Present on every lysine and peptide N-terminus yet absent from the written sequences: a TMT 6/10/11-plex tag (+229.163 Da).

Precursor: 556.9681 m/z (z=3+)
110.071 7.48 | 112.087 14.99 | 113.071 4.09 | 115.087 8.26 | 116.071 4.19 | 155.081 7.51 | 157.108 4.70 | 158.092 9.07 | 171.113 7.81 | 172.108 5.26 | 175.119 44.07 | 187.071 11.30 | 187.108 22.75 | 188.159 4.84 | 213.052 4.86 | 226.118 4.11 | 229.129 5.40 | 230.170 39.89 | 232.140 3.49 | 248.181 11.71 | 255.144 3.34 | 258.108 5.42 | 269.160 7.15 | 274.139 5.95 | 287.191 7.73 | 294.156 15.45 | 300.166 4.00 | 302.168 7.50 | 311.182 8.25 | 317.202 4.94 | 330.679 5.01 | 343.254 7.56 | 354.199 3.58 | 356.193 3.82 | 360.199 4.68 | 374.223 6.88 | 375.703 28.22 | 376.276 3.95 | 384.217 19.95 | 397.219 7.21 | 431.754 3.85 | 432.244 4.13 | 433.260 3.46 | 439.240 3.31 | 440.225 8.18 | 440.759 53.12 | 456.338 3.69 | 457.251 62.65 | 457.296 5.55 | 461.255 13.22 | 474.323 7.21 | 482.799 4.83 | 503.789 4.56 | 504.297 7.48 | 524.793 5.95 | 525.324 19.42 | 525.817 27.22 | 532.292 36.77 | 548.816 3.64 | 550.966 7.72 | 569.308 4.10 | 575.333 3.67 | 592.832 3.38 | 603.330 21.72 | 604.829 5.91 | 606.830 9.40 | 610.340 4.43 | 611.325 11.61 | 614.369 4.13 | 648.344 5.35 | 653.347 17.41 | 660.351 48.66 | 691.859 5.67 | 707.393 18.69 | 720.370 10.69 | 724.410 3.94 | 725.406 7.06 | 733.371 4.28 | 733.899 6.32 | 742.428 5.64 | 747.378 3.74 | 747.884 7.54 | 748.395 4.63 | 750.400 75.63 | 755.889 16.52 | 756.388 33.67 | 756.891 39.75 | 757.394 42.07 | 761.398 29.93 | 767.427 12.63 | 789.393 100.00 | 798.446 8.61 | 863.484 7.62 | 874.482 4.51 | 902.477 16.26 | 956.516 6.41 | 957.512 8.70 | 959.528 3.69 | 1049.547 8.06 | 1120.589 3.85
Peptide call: GSSAAGELPGRPGAGR, probability 99%
Precursor mass error: -4.9 ppm
Explained intensity: 61%
Cleavages seen: 12 of 15
Measured neutral mass: 1667.882 Da
Peak identities:
| m/z | ion |
|---|---|
| 112.087 | Imm-R-NH3 |
| 155.081 | internal PG |
| 157.108 | y1-H2O+ |
| 158.092 | y1-NH3+ |
| 175.119 | y1+ |
| 187.071 | internal GE |
| 226.118 | internal PGA |
| 229.129 | y5++ |
| 230.170 | whole tag |
| 232.140 | y2+ |
| 258.108 | internal AGE |
| 287.191 | b1+ |
| 311.182 | internal PGR |
| 360.199 | y4+ |
| 374.223 | b2+ |
| 375.703 | y8-NH3++ |
| 384.217 | y8++ |
| 432.244 | y9-NH3++ |
| 433.260 | a3+ |
| 440.225 | y5-NH3+ |
| 440.759 | y9++ |
| 457.251 | y5+ |
| 461.255 | b3+ |
| 504.297 | a4+ |
| 532.292 | b4+ |
| 550.966 | precursor-H2O+++ |
| 569.308 | y12++ |
| 575.333 | a5+ |
| 603.330 | b5+ |
| 604.829 | y13++ |
| 606.830 | b11++ |
| 648.344 | y14++ |
| 653.347 | y7-NH3+ |
| 660.351 | b6+ |
| 691.859 | y15++ |
| 750.400 | y8-NH3+ |
| 761.398 | a7+ |
| 767.427 | y8+ |
| 789.393 | b7+ |
| 863.484 | y9-NH3+ |
| 874.482 | a8+ |
| 902.477 | b8+ |
| 1049.547 | y11-NH3+ |
| 1120.589 | y12-NH3+ |

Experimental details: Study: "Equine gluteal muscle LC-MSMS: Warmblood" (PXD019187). Biological source: Equus caballus. Sample details: strain: Warmblood; material: gluteus medius muscle; mixed groups: myofibrillar myopathy and control horses in one TMT10 set; extract: RIPA buffer protein extract, tryptic peptides. The protease here was trypsin. The instrument in this experiment was Q Exactive HF.